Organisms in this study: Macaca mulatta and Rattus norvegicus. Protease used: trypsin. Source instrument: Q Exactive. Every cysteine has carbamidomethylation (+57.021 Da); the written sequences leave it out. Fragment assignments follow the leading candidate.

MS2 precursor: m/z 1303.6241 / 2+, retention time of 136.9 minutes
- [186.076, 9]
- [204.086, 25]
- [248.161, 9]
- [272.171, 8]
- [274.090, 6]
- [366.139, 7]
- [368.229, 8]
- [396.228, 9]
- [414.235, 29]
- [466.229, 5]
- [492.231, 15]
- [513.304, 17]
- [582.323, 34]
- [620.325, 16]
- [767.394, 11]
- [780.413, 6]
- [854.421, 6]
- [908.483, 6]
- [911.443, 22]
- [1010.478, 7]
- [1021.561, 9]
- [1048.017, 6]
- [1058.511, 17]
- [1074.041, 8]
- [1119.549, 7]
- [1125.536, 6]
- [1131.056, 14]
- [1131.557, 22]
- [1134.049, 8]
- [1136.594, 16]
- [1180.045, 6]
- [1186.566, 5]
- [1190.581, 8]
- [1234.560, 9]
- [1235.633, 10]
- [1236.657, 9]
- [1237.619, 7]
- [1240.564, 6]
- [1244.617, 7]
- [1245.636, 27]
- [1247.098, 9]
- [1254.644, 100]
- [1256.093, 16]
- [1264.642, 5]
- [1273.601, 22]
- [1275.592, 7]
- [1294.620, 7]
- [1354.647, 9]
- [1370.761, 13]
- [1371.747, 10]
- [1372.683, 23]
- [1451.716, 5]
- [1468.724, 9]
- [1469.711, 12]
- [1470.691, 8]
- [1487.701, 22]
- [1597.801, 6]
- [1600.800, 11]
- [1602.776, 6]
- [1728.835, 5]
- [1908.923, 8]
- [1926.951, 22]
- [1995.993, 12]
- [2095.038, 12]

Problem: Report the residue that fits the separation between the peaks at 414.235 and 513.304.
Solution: Gap 99.069: valine (V), residue mass 99.068.

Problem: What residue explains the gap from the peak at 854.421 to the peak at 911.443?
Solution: Between the peaks lies a gap of 57.022, matching glycine (G), for which the residue mass is 57.021.

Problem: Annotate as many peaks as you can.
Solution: 248.161: y2 | 492.231: y4 | 620.325: y5 | 767.394: y6 | 854.421: y7 | 911.443: y8 | 1058.511: y9 | 1186.566: y10 | 1273.601: y11 | 1372.683: y12 | 1487.701: y13 | 1600.800: y14 | 1728.835: y15 | 1926.951: y17 | 414.235: b4 | 513.304: b5 | 1119.549: b10 | 1234.560: b11 | 1180.045: b21^2 | 1354.647: y12-18 | 1469.711: y13-18 | 1470.691: y13-17 | 1908.923: y17-18 | 1995.993: y18-98 | 2095.038: y19-98 | 1048.017: y19-98^2 | 1134.049: y21-98^2 | 1190.581: y22-98^2 | 396.228: b4-18 | 582.323: b6-98 | 780.413: b8-98 | 908.483: b9-98 | 1021.561: b10-98 | 1136.594: b11-98 | 1597.801: b15-98 | 1131.056: b21-98^2 | 1254.644: parent-98^2 | 1294.620: parent-18^2 | 1131.557: b21-98^2 iso1

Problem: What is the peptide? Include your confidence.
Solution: KLGDVS[+79.9663]PTQIDVSQFGSFKEDTK
Match confidence: 98%

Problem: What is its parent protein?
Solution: Microtubule-associated protein 1B (EGK_16567, G7MU92, Macaca mulatta), residues 1496 to 1518 (not unique: other genes encoding it, 1).

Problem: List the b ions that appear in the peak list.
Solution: b4, b5, b10, b11 and b21.

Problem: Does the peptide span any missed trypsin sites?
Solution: Missed after K1 and K19; count 2.

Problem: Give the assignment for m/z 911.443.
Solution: The peak at m/z 911.443 comes from y8, that is, the last 8 residues (GSFKEDTK), charge 1+.